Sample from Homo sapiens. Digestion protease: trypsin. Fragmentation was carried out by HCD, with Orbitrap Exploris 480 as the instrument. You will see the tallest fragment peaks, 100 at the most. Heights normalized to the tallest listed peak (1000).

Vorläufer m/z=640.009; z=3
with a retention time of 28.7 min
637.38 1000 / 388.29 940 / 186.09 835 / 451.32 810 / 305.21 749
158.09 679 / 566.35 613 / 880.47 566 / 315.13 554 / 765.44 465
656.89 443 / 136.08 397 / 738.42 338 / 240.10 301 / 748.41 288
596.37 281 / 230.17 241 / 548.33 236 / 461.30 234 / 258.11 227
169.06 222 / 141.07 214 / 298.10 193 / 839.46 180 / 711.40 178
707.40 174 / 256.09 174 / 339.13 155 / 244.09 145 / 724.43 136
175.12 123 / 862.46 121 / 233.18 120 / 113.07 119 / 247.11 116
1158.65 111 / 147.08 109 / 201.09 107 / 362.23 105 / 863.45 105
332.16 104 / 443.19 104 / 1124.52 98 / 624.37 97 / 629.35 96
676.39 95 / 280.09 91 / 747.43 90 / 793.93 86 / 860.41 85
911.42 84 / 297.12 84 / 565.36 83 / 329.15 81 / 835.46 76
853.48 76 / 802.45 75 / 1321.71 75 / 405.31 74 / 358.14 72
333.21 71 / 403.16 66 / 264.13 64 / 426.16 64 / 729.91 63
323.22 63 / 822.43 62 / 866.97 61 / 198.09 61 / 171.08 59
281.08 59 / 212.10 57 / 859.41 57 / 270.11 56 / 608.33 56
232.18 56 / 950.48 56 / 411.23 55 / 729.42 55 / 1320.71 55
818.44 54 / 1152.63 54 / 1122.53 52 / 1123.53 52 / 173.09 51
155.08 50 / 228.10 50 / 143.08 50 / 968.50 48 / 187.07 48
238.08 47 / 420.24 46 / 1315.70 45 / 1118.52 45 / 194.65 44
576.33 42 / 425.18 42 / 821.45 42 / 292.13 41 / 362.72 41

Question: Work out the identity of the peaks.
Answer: {"451.32": "y1", "566.35": "y2", "637.38": "y3", "765.44": "y4", "880.47": "y5", "656.89": "y6^2", "738.42": "y7^2", "802.45": "y8^2", "866.97": "y9^2", "186.09": "b2", "315.13": "b3", "443.19": "b4", "548.33": "y2-18", "747.43": "y4-18", "748.41": "y4-17", "862.46": "y5-18", "863.45": "y5-17", "729.42": "y7-18^2", "729.91": "y7-17^2", "793.93": "y8-17^2", "169.06": "b2-17", "297.12": "b3-18", "298.10": "b3-17", "425.18": "b4-18", "426.16": "b4-17", "158.09": "a2", "173.09": "internal AE-28", "187.07": "internal AD", "201.09": "internal AE", "240.10": "internal EQ-18", "244.09": "internal DQ", "258.11": "internal EQ", "264.13": "internal QY-28", "292.13": "internal QY", "329.15": "internal AEQ", "596.37": "internal YK[+304.2071]", "676.39": "internal K[+304.2071]DQ", "711.40": "internal YK[+304.2071]D", "724.43": "internal QYK[+304.2071]", "839.46": "internal QYK[+304.2071]D", "853.48": "internal EQYK[+304.2071]", "136.08": "Y immonium", "305.21": "intact tag"}

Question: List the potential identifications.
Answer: NAEQYK[+304.2071]DQADK[+304.2071], probability 0.99

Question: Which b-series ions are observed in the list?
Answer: b2, b3 and b4.

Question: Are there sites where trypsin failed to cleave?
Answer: Missed after K6; count 1.

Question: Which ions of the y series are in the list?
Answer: y1, y2, y3, y4, y5, y6, y7, y8 and y9.

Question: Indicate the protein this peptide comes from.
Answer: Myosin-9 (MYH9, P35579), residues 1857 to 1867.